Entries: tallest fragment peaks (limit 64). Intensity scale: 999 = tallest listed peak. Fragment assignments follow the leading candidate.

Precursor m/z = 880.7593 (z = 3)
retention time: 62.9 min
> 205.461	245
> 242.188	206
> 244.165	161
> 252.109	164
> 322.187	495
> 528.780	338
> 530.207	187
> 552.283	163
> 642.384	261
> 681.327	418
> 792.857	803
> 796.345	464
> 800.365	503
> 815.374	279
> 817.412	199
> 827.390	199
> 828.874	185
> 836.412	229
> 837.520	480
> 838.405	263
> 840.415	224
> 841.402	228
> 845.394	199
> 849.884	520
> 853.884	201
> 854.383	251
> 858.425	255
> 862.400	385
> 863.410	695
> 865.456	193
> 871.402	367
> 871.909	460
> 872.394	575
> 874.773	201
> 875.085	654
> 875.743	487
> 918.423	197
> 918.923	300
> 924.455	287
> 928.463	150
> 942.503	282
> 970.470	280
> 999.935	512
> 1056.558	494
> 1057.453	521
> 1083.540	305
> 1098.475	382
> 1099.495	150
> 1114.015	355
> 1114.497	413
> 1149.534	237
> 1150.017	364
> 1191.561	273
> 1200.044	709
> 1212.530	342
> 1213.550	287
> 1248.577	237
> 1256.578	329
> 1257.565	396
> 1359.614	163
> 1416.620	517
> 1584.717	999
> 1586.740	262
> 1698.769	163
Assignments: y2 +FR = 322.187; y4 +TE = 552.283; y5 +E = 681.327; y6 +D = 796.345; y7 +K = 924.455; y8 +C[Propionamide] = 1098.475; y9 +N = 1212.530; y10 +F = 1359.614; y11 +G = 1416.620; y13 +PA = 1584.717; y13^2 = 792.857; y14 +N = 1698.769; y14^2 = 849.884; y15^2 +H = 918.423; y16^2 +Y = 999.935; y17^2 +D = 1057.453; y18^2 +L = 1114.015; y19^2 +A = 1149.534; y20^2 +T = 1200.044; y20^3 = 800.365; y21^2 +L = 1256.578; b2 +KL = 242.188; b6 = 642.384; b8 +YH = 942.503; b9 +N = 1056.558; b9^2 = 528.780; precursor-NH3^3 = 875.085; int HN = 252.109; y15^2+i = 918.923
Putative peptide: KLTALDYHNPAGFNC[Propionamide]KDETEFR, probability 0.90
Theoretical neutral mass: 2639.2438 Da
Precursor error: +4.6 ppm
Species: Homo sapiens
Observed mass: 2639.256 Da
Residues whose order the peaks leave open: P10-A11, T19-E20, F21-R22

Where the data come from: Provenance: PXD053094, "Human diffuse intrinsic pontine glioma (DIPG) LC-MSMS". The analysed material came from Homo sapiens. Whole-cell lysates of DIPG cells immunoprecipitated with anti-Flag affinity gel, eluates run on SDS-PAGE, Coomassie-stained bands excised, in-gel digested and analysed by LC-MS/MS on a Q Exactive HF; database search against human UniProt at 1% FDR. Experimental condition: material: anti-Flag immunoprecipitate from whole-cell lysate; extract: Flag affinity pull-down, SDS-PAGE gel bands. Protease: trypsin. Fragmentation by HCD; spectra measured on Q Exactive HF.